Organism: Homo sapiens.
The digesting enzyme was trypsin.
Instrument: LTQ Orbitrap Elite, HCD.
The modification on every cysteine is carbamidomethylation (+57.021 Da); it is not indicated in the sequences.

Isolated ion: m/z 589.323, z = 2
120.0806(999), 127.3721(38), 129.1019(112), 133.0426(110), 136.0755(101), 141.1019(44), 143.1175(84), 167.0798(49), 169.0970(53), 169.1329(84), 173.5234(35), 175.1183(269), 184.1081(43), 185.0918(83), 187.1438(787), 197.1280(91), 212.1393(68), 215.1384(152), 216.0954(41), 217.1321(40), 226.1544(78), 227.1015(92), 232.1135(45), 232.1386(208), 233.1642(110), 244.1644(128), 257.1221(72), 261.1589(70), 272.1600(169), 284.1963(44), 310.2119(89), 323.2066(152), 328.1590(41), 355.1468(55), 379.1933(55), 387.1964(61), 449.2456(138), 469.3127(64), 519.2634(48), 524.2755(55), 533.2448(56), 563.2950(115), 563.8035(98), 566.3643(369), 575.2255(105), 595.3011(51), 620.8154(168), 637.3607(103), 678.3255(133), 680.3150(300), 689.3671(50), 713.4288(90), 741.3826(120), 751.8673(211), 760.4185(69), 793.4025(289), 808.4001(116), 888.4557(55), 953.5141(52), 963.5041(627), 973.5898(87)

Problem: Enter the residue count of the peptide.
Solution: A total of 10 residues.

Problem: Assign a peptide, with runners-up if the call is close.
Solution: TIGLLFWDGR
Certainty: very strong

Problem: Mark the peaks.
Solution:
120.0806 → immonium F
175.1183 → y_1
187.1438 → a_2
197.1280 → b_2-H2O
215.1384 → b_2
232.1386 → y_2
233.1642 → int. LF-CO
244.1644 → a_3
261.1589 → int. LF
272.1600 → b_3
284.1963 → int. IGL
533.2448 → y_4
680.3150 → y_5
793.4025 → y_6
963.5041 → y_8

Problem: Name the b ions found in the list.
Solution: b2 and b3.

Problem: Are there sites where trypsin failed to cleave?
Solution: No.